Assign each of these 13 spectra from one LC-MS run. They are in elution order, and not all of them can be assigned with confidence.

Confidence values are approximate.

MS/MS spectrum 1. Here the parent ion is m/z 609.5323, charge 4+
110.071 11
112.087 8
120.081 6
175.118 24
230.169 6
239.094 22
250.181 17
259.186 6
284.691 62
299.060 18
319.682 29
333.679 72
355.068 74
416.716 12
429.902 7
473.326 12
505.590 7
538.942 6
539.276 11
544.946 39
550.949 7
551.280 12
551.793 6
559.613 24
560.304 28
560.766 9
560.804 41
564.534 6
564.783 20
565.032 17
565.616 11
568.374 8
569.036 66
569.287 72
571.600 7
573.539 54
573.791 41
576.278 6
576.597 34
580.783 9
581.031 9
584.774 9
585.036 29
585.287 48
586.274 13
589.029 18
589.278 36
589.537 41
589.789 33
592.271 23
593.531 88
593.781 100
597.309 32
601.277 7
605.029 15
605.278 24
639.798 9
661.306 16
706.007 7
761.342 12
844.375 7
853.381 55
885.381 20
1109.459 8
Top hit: (tmt)-LRS(ph)PSNESAHRDDGPQGM(ox)R - possible, 60%
Explained peaks: 175.118: y1 +R, 661.306: y6, 885.381: y16++, 250.181: b2++ +(tmt)-LR, 333.679: b3++ +S(ph), 592.271: b13+++, 597.309: y6-CH4SO, 853.381: y16-CH4SO++, 568.374: b3-H3PO4, 284.691: b3-H3PO4++, 416.716: b5-H2O++, 585.036: p-H3PO4++++, 593.531: p-CH4SO++++, 605.029: p-H2O++++, 605.278: p-NH3++++, 110.071: imm(H), 112.087: imm(R-NH3), 230.169: cleaved tag, 585.287: p-H3PO4++++ 13C, 593.781: p-CH4SO++++ 13C

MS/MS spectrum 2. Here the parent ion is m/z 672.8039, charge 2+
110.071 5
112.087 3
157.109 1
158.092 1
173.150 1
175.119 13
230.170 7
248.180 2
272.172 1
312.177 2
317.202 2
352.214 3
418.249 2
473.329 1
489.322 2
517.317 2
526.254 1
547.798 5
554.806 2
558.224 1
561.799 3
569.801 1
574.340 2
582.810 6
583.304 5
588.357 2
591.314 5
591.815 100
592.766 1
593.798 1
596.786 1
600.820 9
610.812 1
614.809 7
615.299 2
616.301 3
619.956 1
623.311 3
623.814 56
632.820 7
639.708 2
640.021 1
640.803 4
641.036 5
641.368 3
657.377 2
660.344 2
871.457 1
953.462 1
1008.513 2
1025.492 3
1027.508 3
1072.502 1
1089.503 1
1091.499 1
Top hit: (tmt)-STVAS(ph)M(ox)MHR - likely, 75%; or (tmt)-STVAS(ph)MM(ox)HR - unlikely, 25%
Explained peaks, assuming the first: 175.119: y1 +R, 312.177: y2 +H, 317.202: b1 +(tmt)-S, 418.249: b2 +T, 517.317: b3 +V, 588.357: b4 +A, 157.109: y1-H2O, 158.092: y1-NH3, 526.254: y4-CH4SO, 657.377: b5-H3PO4, 1072.502: b8-H3PO4, 489.322: a3, 623.814: p-H3PO4++, 640.803: p-CH4SO++, 110.071: imm(H), 112.087: imm(R-NH3), 230.170: cleaved tag

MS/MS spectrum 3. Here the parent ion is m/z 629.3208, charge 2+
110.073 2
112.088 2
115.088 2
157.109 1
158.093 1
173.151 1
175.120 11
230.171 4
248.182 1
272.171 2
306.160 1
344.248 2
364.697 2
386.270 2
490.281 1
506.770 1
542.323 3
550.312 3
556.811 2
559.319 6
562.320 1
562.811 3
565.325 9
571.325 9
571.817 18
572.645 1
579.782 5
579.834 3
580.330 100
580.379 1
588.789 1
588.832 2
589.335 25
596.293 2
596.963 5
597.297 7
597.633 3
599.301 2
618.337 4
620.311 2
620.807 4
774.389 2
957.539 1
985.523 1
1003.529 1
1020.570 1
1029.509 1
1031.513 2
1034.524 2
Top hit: (tmt)-RSS(ph)GALAMR - possible, 50%; or (tmt)-RS(ph)SGALAMR - possible, 45%
From protein: Etoposide-induced protein 2.4 homolog (ei24, Q568A1) | Protein positions: 44-52 | Organism: Danio rerio
Explained peaks, assuming the first: 175.120: y1 +R, 306.160: y2 +M, 490.281: y4 +LA, 618.337: y6 +GA, 386.270: b1 +(tmt)-R, 157.109: y1-H2O, 158.093: y1-NH3, 774.389: y8-H3PO4, 542.323: b3-H3PO4, 580.330: p-H3PO4++, 620.311: p-H2O++, 620.807: p-NH3++, 112.088: imm(R-NH3), 230.171: cleaved tag

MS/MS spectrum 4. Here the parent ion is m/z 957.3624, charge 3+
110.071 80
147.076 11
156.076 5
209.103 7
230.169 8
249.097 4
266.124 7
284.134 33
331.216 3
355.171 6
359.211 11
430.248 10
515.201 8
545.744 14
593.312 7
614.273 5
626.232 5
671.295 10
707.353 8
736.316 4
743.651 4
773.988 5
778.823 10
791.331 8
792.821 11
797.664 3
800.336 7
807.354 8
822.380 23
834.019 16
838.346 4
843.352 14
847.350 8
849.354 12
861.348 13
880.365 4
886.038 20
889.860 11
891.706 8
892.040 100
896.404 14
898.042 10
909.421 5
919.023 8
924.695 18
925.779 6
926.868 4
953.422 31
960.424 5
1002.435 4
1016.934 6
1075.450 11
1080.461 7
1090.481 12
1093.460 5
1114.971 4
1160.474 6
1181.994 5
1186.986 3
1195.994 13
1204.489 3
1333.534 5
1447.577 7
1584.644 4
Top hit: (tmt)-EAYNDS(ph)S(ph)DEEGGHHGPGVQC(cam)AHQ - confident, 99%
Bonds covered: 15 of 22 | From protein: DnaJ homolog subfamily A member 2 (dnaja2a, Q7ZUP5) | Protein positions: 390-412 | Organism: Danio rerio | Order not shown by the fragments: S6-D8, P16-Q19
Explained peaks: 147.076: y1 +Q, 284.134: y2 +H, 355.171: y3 +A, 515.201: y4 +C(cam), 896.404: y8, 953.422: y9 +G, 1090.481: y10 +H, 545.744: y10++, 614.273: y11++ +H, 671.295: y13++ +GG, 800.336: y15++ +EE, 359.211: b1 +(tmt)-E, 430.248: b2 +A, 593.312: b3 +Y, 707.353: b4 +N, 822.380: b5 +D, 266.124: y2-H2O, 626.232: y5-NH3, 791.331: y15-H2O++, 331.216: a1, 924.695: p-H3PO4+++, 209.103: internal AH, 110.071: imm(H), 230.169: cleaved tag

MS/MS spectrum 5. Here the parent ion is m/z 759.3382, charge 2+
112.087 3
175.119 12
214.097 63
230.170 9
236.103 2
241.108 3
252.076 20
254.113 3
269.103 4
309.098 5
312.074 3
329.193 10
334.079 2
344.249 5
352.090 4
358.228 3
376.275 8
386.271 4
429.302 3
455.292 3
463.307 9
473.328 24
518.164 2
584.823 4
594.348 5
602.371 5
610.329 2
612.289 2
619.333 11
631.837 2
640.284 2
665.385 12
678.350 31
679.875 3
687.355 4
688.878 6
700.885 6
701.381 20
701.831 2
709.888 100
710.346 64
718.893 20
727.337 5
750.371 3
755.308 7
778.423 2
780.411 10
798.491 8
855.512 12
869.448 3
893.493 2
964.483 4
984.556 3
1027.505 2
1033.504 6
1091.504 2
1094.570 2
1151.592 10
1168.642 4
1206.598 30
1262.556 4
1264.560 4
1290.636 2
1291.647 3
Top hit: (tmt)-QVM(ox)ATMDS(ph)PGR - possible, 55%; or (tmt)-QVMATM(ox)DS(ph)PGR - unlikely, 20%; or (tmt)-QVM(ox)AT(ph)MDSPGR - unlikely, 15%
From protein: Uncharacterized protein (LOC100330243, A0AC58IFG1) | Protein positions: 415-425 | Organism: Danio rerio
Explained peaks, assuming the first: 175.119: y1 +R, 329.193: y3 +PG, 358.228: b1 +(tmt)-Q, 1091.504: b8-H3PO4, 429.302: a2, 710.346: p-H3PO4++, 727.337: p-CH4SO++, 112.087: imm(R-NH3), 230.170: cleaved tag

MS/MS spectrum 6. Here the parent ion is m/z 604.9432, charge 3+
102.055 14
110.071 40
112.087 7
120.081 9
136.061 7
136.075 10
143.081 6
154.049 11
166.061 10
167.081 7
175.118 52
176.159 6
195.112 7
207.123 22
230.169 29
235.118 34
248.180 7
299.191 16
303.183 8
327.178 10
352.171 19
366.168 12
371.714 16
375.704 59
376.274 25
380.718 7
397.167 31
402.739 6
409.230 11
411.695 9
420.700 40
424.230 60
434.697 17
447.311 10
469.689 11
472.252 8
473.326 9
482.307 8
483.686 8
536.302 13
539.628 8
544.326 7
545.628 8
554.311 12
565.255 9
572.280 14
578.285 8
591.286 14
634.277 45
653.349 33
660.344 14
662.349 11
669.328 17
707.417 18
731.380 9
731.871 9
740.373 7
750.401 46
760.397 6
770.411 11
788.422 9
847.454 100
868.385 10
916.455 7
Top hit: (tmt)-S(ph)PAS(ph)PHPPPFPHR - confident, 99%
Bonds covered: 7 of 12 | From protein: Cytoplasmic polyadenylation element-binding protein 4b (cpeb4b, A0A0G2KYC0) | Protein positions: 250-262 | Organism: Danio rerio | Order not shown by the fragments: P2-A3, S4-H6, P9-F10, P11-H12
Explained peaks: 175.118: y1 +R, 409.230: y3 +PH, 653.349: y5 +PF, 327.178: y5++, 750.401: y6 +P, 375.704: y6++, 847.454: y7 +P, 424.230: y7++, 397.167: b1 +(tmt)-S(ph), 565.255: b3 +PA, 483.686: b6++ +S(ph)PH, 634.277: b4-H3PO4, 868.385: b6-H3PO4, 434.697: b6-H3PO4++, 572.280: p-H3PO4+++, 195.112: internal PP, 207.123: internal PH-CO, 235.118: internal PH, 110.071: imm(H), 112.087: imm(R-NH3), 120.081: imm(F), 230.169: cleaved tag

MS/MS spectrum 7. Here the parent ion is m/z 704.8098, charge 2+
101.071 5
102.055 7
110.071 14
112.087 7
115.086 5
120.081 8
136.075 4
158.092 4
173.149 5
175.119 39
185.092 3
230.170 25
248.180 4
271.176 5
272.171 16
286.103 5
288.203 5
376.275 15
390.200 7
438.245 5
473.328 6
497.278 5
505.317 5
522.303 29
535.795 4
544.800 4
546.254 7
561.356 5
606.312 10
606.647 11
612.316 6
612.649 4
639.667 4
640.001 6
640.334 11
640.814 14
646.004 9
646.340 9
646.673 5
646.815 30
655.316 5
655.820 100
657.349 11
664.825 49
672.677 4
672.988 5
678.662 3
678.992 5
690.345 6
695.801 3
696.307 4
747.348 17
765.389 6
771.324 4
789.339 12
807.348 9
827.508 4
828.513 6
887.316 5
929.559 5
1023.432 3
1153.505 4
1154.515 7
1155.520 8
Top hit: (tmt)-C(cam)SS(ph)QDFSIR - likely, 75%; or (tmt)-C(cam)S(ph)SQDFSIR - unlikely, 25%
From protein: Rho GTPase-activating protein 21 isoform X1 (arhgap21b, F1QST2) | Protein positions: 1704-1712 | Organism: Danio rerio
Explained peaks, assuming the first: 175.119: y1 +R, 288.203: y2 +I, 522.303: y4 +FS, 765.389: y6 +QD, 390.200: b1 +(tmt)-C(cam), 887.316: b5, 158.092: y1-NH3, 271.176: y2-NH3, 546.254: b3-H3PO4, 789.339: b5-H3PO4, 1023.432: b7-H3PO4, 655.820: p-H3PO4++, 695.801: p-H2O++, 101.071: imm(Q), 112.087: imm(R-NH3), 120.081: imm(F), 230.170: cleaved tag, 696.307: p-H2O++ 13C

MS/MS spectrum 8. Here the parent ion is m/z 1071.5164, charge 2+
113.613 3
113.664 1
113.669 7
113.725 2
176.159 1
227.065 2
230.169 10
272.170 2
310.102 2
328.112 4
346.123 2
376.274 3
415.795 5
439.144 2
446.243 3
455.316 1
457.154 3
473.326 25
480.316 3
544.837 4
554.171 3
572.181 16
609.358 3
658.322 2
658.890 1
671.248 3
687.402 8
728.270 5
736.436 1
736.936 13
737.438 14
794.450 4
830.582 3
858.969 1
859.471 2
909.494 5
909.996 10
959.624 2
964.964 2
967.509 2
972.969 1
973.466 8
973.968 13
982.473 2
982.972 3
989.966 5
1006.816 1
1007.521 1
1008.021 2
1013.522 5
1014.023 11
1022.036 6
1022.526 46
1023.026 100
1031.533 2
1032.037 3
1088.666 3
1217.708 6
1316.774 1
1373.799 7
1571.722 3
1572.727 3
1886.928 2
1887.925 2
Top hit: (ac)-S(ph)DTEDVGVEEEK(tmt)PK(tmt) - probable, 90%; or (ac)-SDT(ph)EDVGVEEEK(tmt)PK(tmt) - unlikely, 10%
Bonds covered: 12 of 13 | From protein: Troponin T type 3b (Skeletal, fast) isoform 6 (tnnt3b, A0AB13ABM4) | Protein positions: 2-15 | Organism: Danio rerio | Order not shown by the fragments: S1-D2
Explained peaks, assuming the first: 376.274: y1 +K(tmt), 473.326: y2 +P, 830.582: y3 +K(tmt), 959.624: y4 +E, 1088.666: y5 +E, 1217.708: y6 +E, 1316.774: y7 +V, 658.890: y7++, 1373.799: y8 +G, 687.402: y8++, 736.936: y9++ +V, 794.450: y10++ +D, 858.969: y11++ +E, 909.494: y12++ +T, 455.316: y2-H2O, 227.065: b2-H3PO4, 328.112: b3-H3PO4, 457.154: b4-H3PO4, 572.181: b5-H3PO4, 671.248: b6-H3PO4, 728.270: b7-H3PO4, 1571.722: b12-H3PO4, 1022.526: p-H3PO4++, 346.123: internal DTE, 230.169: cleaved tag, 737.438: y9++ 13C, 859.471: y11++ 13C, 909.996: y12++ 13C, 1023.026: p-H3PO4++ 13C, 1572.727: b12-H3PO4 13C

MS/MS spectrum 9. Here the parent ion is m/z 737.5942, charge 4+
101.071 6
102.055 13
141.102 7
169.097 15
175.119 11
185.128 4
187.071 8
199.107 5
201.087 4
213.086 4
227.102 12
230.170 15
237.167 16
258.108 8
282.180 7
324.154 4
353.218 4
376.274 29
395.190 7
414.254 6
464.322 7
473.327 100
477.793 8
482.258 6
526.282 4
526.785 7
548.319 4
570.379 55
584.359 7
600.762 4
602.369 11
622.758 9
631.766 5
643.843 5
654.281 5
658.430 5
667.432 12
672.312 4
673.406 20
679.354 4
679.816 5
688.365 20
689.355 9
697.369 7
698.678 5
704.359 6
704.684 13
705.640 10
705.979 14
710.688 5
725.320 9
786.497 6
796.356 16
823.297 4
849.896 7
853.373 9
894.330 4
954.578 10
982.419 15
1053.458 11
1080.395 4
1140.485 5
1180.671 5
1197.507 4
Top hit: (ac)-S(ph)ARGEEAAGEASGSQEQPEPALAEPK(tmt) - confident, 99%
Bonds covered: 10 of 25 | From protein: High mobility group AT-hook 2 (hmga2, Q6P038) | Protein positions: 2-27 | Organism: Danio rerio | Order not shown by the fragments: S1-A7, G9-E10, A11-Q17, P18-E19, P20-A21
Explained peaks: 376.274: y1 +K(tmt), 473.327: y2 +P, 237.167: y2++, 602.369: y3 +E, 673.406: y4 +A, 786.497: y5 +L, 954.578: y7 +PA, 477.793: y7++, 1180.671: y9 +PE, 823.297: b7, 894.330: b8 +A, 1080.395: b10 +GE, 584.359: y3-H2O, 654.281: b6-H3PO4, 725.320: b7-H3PO4, 796.356: b8-H3PO4, 853.373: b9-H3PO4, 982.419: b10-H3PO4, 1053.458: b11-H3PO4, 1140.485: b12-H3PO4, 1197.507: b13-H3PO4, 141.102: internal PA-CO, 169.097: internal PA, 185.128: internal AL, 187.071: internal GE, 199.107: internal PE-CO, 201.087: internal EA, 227.102: internal PE, 258.108: internal QE, 282.180: internal PAL, 324.154: internal PEP, 353.218: internal PALA, 395.190: internal PEPA, 482.258: internal PALAE, 101.071: imm(Q), 102.055: imm(E), 230.170: cleaved tag

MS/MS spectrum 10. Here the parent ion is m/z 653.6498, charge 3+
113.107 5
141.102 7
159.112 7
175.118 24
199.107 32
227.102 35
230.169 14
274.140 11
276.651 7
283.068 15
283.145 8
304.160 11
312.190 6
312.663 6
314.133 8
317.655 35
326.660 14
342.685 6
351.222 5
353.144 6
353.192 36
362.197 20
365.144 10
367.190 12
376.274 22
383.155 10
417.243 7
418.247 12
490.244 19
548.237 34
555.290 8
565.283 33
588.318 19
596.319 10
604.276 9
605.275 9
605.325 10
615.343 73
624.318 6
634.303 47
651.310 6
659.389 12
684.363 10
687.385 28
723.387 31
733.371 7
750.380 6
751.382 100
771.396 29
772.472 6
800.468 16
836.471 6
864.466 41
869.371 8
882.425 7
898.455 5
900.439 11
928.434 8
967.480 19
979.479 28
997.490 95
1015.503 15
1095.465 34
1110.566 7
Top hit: (tmt)-TSM(ox)SVIPESS(ph)PTLER - confident, 98%
Bonds covered: 9 of 14 | From protein: BAR/IMD domain-containing adapter protein 2-like 1 (baiap2l1a, E7F8C7) | Protein positions: 247-261 | Organism: Danio rerio | Order not shown by the fragments: T1-S2, S4-V5, P7-E8, S9-S10, P11-T12
Explained peaks: 175.118: y1 +R, 304.160: y2 +E, 417.243: y3 +L, 615.343: y5 +PT, 869.371: y7 +SS(ph), 1095.465: y9 +PE, 548.237: y9++, 418.247: b2 +(tmt)-TS, 565.283: b3 +M(ox), 751.382: b5 +SV, 864.466: b6 +I, 684.363: y6-H3PO4, 342.685: y6-H3PO4++, 771.396: y7-H3PO4, 900.439: y8-H3PO4, 997.490: y9-H3PO4, 1110.566: y10-H3PO4, 605.325: y11-H3PO4++, 588.318: b4-CH4SO, 634.303: b4-H2O, 687.385: b5-CH4SO, 733.371: b5-H2O, 800.468: b6-CH4SO, 723.387: a5, 836.471: a6, 199.107: internal PT, 227.102: internal PE, 312.190: internal PTL, 314.133: internal PES, 230.169: cleaved tag

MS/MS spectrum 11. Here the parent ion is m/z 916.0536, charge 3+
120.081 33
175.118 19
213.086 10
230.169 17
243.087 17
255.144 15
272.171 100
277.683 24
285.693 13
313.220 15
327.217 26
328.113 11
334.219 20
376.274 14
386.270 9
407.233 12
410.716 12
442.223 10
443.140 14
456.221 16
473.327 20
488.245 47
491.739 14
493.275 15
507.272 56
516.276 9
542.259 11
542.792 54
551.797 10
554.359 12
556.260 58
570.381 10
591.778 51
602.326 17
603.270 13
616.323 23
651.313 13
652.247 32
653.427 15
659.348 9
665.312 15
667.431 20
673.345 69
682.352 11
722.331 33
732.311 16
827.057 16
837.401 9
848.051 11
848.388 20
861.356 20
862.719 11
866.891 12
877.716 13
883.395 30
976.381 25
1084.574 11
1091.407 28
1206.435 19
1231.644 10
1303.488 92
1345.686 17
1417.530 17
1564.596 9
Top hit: (tmt)-RVS(ph)VC(cam)AEAFNPDDDEEDSEPR - confident, 99%
Bonds covered: 16 of 20 | From protein: cAMP-dependent protein kinase type II-alpha regulatory subunit (prkar2aa, A9C3T0) | Protein positions: 94-114 | Organism: Danio rerio | Order not shown by the fragments: V2-C5, S18-E19
Explained peaks: 175.118: y1 +R, 272.171: y2 +P, 488.245: y4 +SE, 603.270: y5 +D, 732.311: y6 +E, 861.356: y7 +E, 976.381: y8 +D, 1091.407: y9 +D, 1206.435: y10 +D, 1303.488: y11 +P, 652.247: y11++, 1417.530: y12 +N, 1564.596: y13 +F, 386.270: b1 +(tmt)-R, 456.221: b5++, 491.739: b6++ +A, 556.260: b7++ +E, 591.778: b8++ +A, 665.312: b9++ +F, 722.331: b10++ +N, 255.144: y2-NH3, 554.359: b3-H3PO4, 277.683: b3-H3PO4++, 653.427: b4-H3PO4, 327.217: b4-H3PO4++, 407.233: b5-H3PO4++, 507.272: b7-H3PO4++, 1084.574: b8-H3PO4, 542.792: b8-H3PO4++, 1231.644: b9-H3PO4, 616.323: b9-H3PO4++, 1345.686: b10-H3PO4, 673.345: b10-H3PO4++, 883.395: p-H3PO4+++, 213.086: internal PD, 328.113: internal PDD, 443.140: internal PDDD, 120.081: imm(F), 230.169: cleaved tag

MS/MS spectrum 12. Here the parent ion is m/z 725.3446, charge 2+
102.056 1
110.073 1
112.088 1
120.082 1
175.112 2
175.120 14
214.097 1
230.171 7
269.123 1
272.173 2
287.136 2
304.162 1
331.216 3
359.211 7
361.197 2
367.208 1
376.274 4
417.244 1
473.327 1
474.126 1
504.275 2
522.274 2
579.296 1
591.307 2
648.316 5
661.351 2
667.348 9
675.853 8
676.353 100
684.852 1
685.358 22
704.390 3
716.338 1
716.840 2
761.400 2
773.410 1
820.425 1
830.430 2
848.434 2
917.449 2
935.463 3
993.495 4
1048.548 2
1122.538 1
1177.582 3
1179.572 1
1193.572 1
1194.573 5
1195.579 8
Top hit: (tmt)-EYGS(ph)LSSLER - confident, 99%
Bonds covered: 9 of 9 | From protein: Signal-induced proliferation-associated protein 1 isoform X1 (sipa1, A0AB32TSY8) | Protein positions: 114-123 | Organism: Danio rerio | Order not shown by the fragments: none
Explained peaks: 175.120: y1 +R, 304.162: y2 +E, 417.244: y3 +L, 504.275: y4 +S, 591.307: y5 +S, 704.390: y6 +L, 359.211: b1 +(tmt)-E, 522.274: b2 +Y, 579.296: b3 +G, 287.136: y2-NH3, 773.410: y7-H3PO4, 830.430: y8-H3PO4, 993.495: y9-H3PO4, 648.316: b4-H3PO4, 761.400: b5-H3PO4, 848.434: b6-H3PO4, 935.463: b7-H3PO4, 1048.548: b8-H3PO4, 1177.582: b9-H3PO4, 331.216: a1, 676.353: p-H3PO4++, 716.338: p-H2O++, 230.171: cleaved tag, 716.840: p-H2O++ 13C

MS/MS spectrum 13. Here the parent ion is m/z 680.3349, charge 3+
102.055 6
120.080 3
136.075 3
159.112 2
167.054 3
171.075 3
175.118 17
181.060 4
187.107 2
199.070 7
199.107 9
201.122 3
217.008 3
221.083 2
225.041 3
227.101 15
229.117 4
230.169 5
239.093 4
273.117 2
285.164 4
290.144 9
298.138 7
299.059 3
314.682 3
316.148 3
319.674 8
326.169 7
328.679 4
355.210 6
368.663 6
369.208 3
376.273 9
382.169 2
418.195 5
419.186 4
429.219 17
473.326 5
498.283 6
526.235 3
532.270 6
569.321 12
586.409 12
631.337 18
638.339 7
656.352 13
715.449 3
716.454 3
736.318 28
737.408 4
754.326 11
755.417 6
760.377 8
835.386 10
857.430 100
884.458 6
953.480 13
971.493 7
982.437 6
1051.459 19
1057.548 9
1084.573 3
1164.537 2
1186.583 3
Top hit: (tmt)-AQS(ph)ASVESIPEVLEDR - confident, 99%
Bonds covered: 10 of 15 | From protein: Golgi-specific brefeldin A-resistance guanine nucleotide exchange factor 1 isoform X1 (gbf1, A0AA54CV65) | Protein positions: 355-370 | Organism: Danio rerio | Order not shown by the fragments: A1-S5, S8-I9
Explained peaks: 175.118: y1 +R, 290.144: y2 +D, 419.186: y3 +E, 532.270: y4 +L, 631.337: y5 +V, 760.377: y6 +E, 857.430: y7 +P, 429.219: y7++, 1057.548: y9 +SI, 1186.583: y10 +E, 754.326: b5, 982.437: b7 +VE, 273.117: y2-NH3, 953.480: y8-NH3, 498.283: b3-H3PO4, 569.321: b4-H3PO4, 656.352: b5-H3PO4, 736.318: b5-H2O, 755.417: b6-H3PO4, 835.386: b6-H2O, 884.458: b7-H3PO4, 971.493: b8-H3PO4, 1051.459: b8-H2O, 1084.573: b9-H3PO4, 1164.537: b9-H2O, 159.112: internal SV-CO, 187.107: internal SV, 199.107: internal PE-CO, 201.122: internal SI, 227.101: internal PE, 229.117: internal VE, 298.138: internal SVE-H2O, 316.148: internal SVE, 326.169: internal PEV, 102.055: imm(E), 230.169: cleaved tag

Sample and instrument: The sample was prepared from Danio rerio. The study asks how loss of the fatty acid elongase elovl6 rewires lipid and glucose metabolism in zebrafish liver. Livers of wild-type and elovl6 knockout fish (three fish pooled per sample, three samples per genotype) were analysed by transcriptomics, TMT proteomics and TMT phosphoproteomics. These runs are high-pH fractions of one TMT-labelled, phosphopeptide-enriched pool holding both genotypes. Sample details: material: liver; extract: IMAC phosphopeptide enrichment; tmt mix: wild type and elovl6 knockout livers. Protease for the digest: trypsin. The mass spectrometer used was Q Exactive Plus, with HCD as the fragmentation method.